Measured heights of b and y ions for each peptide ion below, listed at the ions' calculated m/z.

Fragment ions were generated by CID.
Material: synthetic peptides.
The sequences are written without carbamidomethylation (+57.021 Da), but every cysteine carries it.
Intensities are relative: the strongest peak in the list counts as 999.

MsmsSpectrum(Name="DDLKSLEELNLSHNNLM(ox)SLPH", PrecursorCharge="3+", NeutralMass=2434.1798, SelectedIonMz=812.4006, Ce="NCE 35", productMz=np.array([253.130,344.145,357.186,414.208,453.246,471.229,472.240,522.266,539.759,559.272,579.288,583.275,600.281,635.830,639.817,672.356,679.346,696.838,713.365,747.875,753.380,801.399,817.901,827.408,861.918,882.423,918.460,930.441,938.965,941.451,982.481,991.978,1035.494,1043.526,1046.528,1078.510,1092.036,1103.070,1140.562,1157.568,1160.584,1165.542,1270.652,1278.626,1357.685,1392.669,1494.743]), h=np.array([337,34,22,11,45,11,22,11,79,45,22,67,67,56,45,90,67,112,90,90,180,90,22,56,101,191,180,123,224,146,932,90,247,79,202,404,999,34,191,56,11,101,56,22,34,11,22]), ann=["y2","b3","y6(2+)","y7(2+)","y4","y8(2+)","b4","b9(2+)","y9(2+)","b5","b10(2+)","y10(2+)","y5","b11(2+)","y11(2+)","b6","b12(2+)","y12(2+)","y6","b13(2+)","y13(2+)","b7","y14(2+)","y7","b15(2+)","y15(2+)","b16(2+)","b8","y16(2+)","y8","y17(2+)","b17(2+)","b18(2+)","b9","y18(2+)","y9","b19(2+)","y19(2+)","b20(2+)","b10","y20(2+)","y10","b11","y11","b12","y12","b13"])

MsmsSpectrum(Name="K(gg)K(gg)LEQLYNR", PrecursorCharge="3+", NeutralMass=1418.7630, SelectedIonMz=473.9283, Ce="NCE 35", productMz=np.array([175.119,226.616,243.145,283.158,289.162,299.687,347.188,364.208,411.709,428.238,452.225,468.251,485.283,565.309,566.311,589.320,598.367,623.333,693.368,727.410,822.410,855.468]), h=np.array([60,50,60,60,160,60,90,260,100,440,999,170,450,569,220,10,140,30,270,150,30,60]), ann=["y1","y3(2+)","b2(2+)","y4(2+)","y2","b3(2+)","y5(2+)","b4(2+)","y6(2+)","b5(2+)","y3","y7(2+)","b2","y4","b7(2+)","y8(2+)","b3","b8(2+)","y5","b4","y6","b5"])

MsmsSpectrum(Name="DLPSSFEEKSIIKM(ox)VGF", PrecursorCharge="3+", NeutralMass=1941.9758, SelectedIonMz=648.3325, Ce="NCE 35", productMz=np.array([229.118,560.761,584.326,597.307,617.304,673.846,710.391,722.381,765.897,809.413,811.411,857.940,860.945,889.456]), h=np.array([49,12,25,37,74,25,123,12,25,49,12,999,49,111]), ann=["b2","b10(2+)","y10(2+)","y5","b11(2+)","b12(2+)","y6","y12(2+)","y13(2+)","y14(2+)","b14(2+)","y15(2+)","b15(2+)","b16(2+)"])

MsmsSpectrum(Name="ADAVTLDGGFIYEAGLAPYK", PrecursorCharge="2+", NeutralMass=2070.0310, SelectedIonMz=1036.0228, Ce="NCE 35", productMz=np.array([310.176,357.177,407.229,458.225,478.266,562.803,571.309,591.350,648.372,664.848,686.336,719.409,743.357,750.872,800.378,807.414,848.451,857.938,907.472,942.991,947.447,1000.504,1011.515,1060.531,1124.599,1223.594,1271.667,1328.688,1352.637,1385.710,1423.674,1480.695,1500.737,1593.780,1613.821,1664.817,1714.869,1761.869,1924.933]), h=np.array([30,60,689,40,440,10,110,90,300,20,150,350,50,20,80,30,450,110,70,30,220,60,999,180,689,140,360,330,130,699,170,60,739,360,200,699,240,10,40]), ann=["y2","b4","y3","b5","y4","y10(2+)","b6","y5","y6","y12(2+)","b7","y7","b8","y14(2+)","b9","y15(2+)","y8","y16(2+)","y17(2+)","y18(2+)","b10","y19(2+)","y9","b11","y10","b12","y11","y12","b13","y13","b14","b15","y14","b16","y15","b17","y16","b18","b19"])

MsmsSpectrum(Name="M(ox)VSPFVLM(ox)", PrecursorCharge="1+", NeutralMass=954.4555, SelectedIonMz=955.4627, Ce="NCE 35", productMz=np.array([279.137,334.143,378.206,431.196,525.274,578.264,622.327,677.333,709.359,790.417,808.427]), h=np.array([20,50,30,70,20,130,819,659,430,999,120]), ann=["y2","b3","y3","b4","y4","b5","y5","b6","y6","b7","y7"])

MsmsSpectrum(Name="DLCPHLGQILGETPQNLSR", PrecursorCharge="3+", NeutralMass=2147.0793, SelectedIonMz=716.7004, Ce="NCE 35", productMz=np.array([229.118,245.143,262.151,357.698,375.235,389.149,408.222,461.216,472.743,486.202,489.278,501.254,517.758,557.796,574.300,602.811,614.338,617.337,623.261,667.332,678.367,736.345,763.420,766.382,793.366,815.437,830.412,831.950,880.476,887.433,921.425,944.480,960.491,987.491,1001.501,1017.033,1034.509,1114.585,1147.593,1204.614,1333.657,1434.705]), h=np.array([20,10,90,300,50,110,160,40,60,10,150,80,569,160,959,360,50,100,20,609,30,30,20,40,20,440,130,30,190,70,140,679,200,150,999,20,470,90,250,70,70,100]), ann=["b2","y4(2+)","y2","y6(2+)","y3","b3","y7(2+)","b8(2+)","y8(2+)","b4","y4","y9(2+)","b9(2+)","y10(2+)","b10(2+)","b11(2+)","y11(2+)","y5","b5","b12(2+)","y12(2+)","b6","y14(2+)","b14(2+)","b7","y7","b15(2+)","y15(2+)","y16(2+)","b16(2+)","b8","y8","y17(2+)","b18(2+)","y9","y18(2+)","b9","y10","b10","b11","b12","b13"])

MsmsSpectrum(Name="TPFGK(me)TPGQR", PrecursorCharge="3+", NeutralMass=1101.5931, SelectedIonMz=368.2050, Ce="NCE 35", productMz=np.array([199.108,229.130,273.158,323.682,346.176,350.709,360.199,379.219,452.754,457.252,501.280,646.356]), h=np.array([109,65,11,54,33,22,22,185,999,76,271,11]), ann=["b2","y4(2+)","b5(2+)","b6(2+)","b3","y6(2+)","y3","y7(2+)","y8(2+)","y4","y9(2+)","b6"])

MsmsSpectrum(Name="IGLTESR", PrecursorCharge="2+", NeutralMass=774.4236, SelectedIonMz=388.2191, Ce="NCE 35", productMz=np.array([171.113,175.119,262.151,284.197,303.166,331.677,492.241,514.287,605.325,662.347]), h=np.array([290,50,290,260,270,20,999,70,719,889]), ann=["b2","y1","y2","b3","y5(2+)","y6(2+)","y4","b5","y5","y6"])

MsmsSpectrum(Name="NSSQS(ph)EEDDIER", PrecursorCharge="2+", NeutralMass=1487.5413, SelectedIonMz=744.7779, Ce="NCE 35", productMz=np.array([289.114,304.162,388.675,417.173,453.196,532.273,584.171,600.724,644.240,647.299,687.756,713.214,776.342,842.256,905.385,957.283,1072.310,1185.394,1200.442,1287.474,1314.437,1374.506]), h=np.array([50,280,50,350,30,330,20,200,699,519,999,190,340,50,320,120,480,50,70,160,50,20]), ann=["b3","y2","y6(2+)","b4","y7(2+)","y4","b5","y9(2+)","y10(2+)","y5","y11(2+)","b6","y6","b7","y7","b8","b9","b10","y9","y10","b11","y11"])

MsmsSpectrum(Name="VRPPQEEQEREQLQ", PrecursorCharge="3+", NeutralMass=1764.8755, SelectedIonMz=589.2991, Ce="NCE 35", productMz=np.array([256.177,260.160,289.674,353.230,354.195,388.219,418.717,465.736,482.746,517.262,530.257,547.267,578.341,625.318,673.363,689.839,707.383,753.868,755.860,802.405,810.410,836.426,930.464]), h=np.array([100,90,30,10,40,10,80,40,110,20,20,130,140,80,120,130,20,470,330,120,999,20,20]), ann=["b2","y2","b5(2+)","b3","b6(2+)","y3","b7(2+)","y7(2+)","b8(2+)","y4","y8(2+)","b9(2+)","b5","b10(2+)","y5","b11(2+)","b6","b12(2+)","y12(2+)","y6","b13(2+)","b7","y7"])